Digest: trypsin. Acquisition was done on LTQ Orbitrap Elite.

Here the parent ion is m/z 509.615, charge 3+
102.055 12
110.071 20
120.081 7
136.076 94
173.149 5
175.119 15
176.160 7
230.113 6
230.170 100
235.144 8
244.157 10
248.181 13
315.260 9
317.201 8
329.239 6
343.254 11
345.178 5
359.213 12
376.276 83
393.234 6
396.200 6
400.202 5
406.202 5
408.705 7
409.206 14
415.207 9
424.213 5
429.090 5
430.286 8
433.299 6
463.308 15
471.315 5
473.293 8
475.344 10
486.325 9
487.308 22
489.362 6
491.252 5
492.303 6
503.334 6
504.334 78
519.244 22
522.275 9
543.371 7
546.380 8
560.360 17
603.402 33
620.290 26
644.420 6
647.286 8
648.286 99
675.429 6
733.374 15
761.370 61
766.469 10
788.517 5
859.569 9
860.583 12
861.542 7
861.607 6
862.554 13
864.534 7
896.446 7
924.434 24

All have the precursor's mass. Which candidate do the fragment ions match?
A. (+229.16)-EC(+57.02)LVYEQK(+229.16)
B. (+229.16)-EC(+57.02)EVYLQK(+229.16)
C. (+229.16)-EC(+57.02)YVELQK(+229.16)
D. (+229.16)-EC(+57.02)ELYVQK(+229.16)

Best fit: D
The b and y ion matches total 4 for A, 5 for B, 4 for C and 9 for D.

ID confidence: confident, 99%
Peak assignments: 102.055 [immonium E]; 136.076 [immonium Y]; 230.170 [cleaved tag]; 244.157 [y2-NH3^2+]; 359.213 [b1]; 376.276 [y1]; 486.325 [y2-H2O]; 487.308 [y2-NH3]; 491.252 [a2]; 504.334 [y2]; 519.244 [b2]; 603.402 [y3]; 620.290 [a3]; 648.286 [b3]; 733.374 [a4]; 761.370 [b4]; 766.469 [y4]; 924.434 [b5]